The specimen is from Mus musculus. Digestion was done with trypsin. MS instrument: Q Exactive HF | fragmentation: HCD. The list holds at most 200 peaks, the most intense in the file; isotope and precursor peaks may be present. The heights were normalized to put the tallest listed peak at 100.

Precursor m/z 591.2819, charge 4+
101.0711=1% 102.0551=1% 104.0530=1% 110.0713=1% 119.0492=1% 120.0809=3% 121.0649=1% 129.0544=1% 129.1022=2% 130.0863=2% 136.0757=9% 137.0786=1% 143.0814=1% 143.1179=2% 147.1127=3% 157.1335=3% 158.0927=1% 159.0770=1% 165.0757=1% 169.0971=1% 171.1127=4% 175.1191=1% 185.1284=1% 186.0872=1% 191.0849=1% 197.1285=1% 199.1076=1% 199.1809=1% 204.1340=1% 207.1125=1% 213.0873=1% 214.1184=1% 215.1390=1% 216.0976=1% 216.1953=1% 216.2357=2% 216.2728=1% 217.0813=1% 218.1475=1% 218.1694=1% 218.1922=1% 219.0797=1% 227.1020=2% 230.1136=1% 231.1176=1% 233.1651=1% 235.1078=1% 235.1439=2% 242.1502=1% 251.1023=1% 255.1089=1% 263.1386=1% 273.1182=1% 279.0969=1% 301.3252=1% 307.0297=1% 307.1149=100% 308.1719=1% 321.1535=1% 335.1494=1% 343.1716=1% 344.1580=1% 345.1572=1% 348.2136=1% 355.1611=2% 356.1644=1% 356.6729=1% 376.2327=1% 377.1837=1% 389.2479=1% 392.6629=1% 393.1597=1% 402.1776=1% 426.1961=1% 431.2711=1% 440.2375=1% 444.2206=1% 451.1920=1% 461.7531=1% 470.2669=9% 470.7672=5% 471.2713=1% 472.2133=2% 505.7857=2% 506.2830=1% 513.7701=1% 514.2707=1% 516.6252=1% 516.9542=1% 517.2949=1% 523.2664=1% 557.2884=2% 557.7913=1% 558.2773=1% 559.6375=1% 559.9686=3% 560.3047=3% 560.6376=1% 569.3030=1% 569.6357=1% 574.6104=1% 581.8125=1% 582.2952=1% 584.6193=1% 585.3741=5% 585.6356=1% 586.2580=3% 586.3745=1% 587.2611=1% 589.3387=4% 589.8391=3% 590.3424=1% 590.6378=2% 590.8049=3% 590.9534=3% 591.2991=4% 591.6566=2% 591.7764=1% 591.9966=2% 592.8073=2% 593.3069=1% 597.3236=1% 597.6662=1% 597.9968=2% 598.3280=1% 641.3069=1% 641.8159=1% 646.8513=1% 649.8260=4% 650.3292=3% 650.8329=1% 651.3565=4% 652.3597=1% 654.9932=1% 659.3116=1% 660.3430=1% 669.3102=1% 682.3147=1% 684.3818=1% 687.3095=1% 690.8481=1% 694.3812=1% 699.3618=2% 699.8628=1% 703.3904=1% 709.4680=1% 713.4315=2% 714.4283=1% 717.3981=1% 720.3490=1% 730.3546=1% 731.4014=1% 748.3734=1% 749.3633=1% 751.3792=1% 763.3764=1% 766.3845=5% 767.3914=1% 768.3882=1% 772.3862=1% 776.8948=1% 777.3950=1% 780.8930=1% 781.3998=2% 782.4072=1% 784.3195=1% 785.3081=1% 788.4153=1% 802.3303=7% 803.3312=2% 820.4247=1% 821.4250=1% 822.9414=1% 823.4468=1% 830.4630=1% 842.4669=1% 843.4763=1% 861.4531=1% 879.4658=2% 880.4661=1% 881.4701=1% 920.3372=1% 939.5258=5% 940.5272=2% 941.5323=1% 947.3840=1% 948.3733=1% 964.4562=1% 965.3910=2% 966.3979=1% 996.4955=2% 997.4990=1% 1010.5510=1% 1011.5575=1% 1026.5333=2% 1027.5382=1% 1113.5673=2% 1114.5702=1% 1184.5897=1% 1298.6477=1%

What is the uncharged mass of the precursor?
It is 2361.098 Da, since (m/z − 1.00728) × 4 gives that value.

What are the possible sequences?
RGEENTDYVNASFIDGYRQK (confident, 99%)

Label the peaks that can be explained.
m/z 101.0711: imm. Q
m/z 102.0551: imm. E
m/z 120.0809: imm. F
m/z 129.1022: y1-H2O
m/z 130.0863: y1-NH3
m/z 136.0757: imm. Y
m/z 137.0786: imm. Y 13C
m/z 147.1127: y1
m/z 255.1089: NAS-H2O internal
m/z 273.1182: NAS internal
m/z 335.1494: b6-H2O^2+
m/z 343.1716: b3
m/z 344.1580: b6^2+
m/z 377.1837: YVN internal
m/z 392.6629: b7-H2O^2+
m/z 393.1597: b7-NH3^2+
m/z 431.2711: y3
m/z 440.2375: y7^2+
m/z 444.2206: a4
m/z 472.2133: b4
m/z 513.7701: y8^2+
m/z 514.2707: y8^2+ 13C
m/z 557.2884: y9^2+
m/z 557.7913: y9^2+ 13C
m/z 586.2580: b5
m/z 587.2611: b5 13C
m/z 641.3069: y11-NH3^2+
m/z 649.8260: y11^2+
m/z 650.3292: y11^2+ 13C
m/z 650.8329: y11^2+ 13C2
m/z 651.3565: y5
m/z 652.3597: y5 13C
m/z 659.3116: a6
m/z 687.3095: b6
m/z 690.8481: y12-NH3^2+
m/z 699.3618: y12^2+
m/z 699.8628: y12^2+ 13C
m/z 748.3734: y6-H2O
m/z 749.3633: y6-NH3
m/z 766.3845: y6
m/z 767.3914: y6 13C
m/z 768.3882: y6 13C2
m/z 772.3862: y13-NH3^2+
m/z 780.8930: y13^2+
m/z 781.3998: y13^2+ 13C
m/z 784.3195: b7-H2O
m/z 785.3081: b7-NH3
m/z 802.3303: b7
m/z 803.3312: b7 13C
m/z 861.4531: y7-H2O
m/z 879.4658: y7
m/z 880.4661: y7 13C
m/z 881.4701: y7 13C2
m/z 947.3840: b8-H2O
m/z 948.3733: b8-NH3
m/z 965.3910: b8
m/z 966.3979: b8 13C
m/z 1026.5333: y8
m/z 1027.5382: y8 13C
m/z 1113.5673: y9
m/z 1114.5702: y9 13C
m/z 1298.6477: y11
Apparently also in the isolation window: GLAPEQPVTLR (2+), giving b2 171.1127, y1 175.1191, b3 242.1502, y3 389.2479, y5 585.3741, y6 713.4315, y7 842.4669, y8 939.5258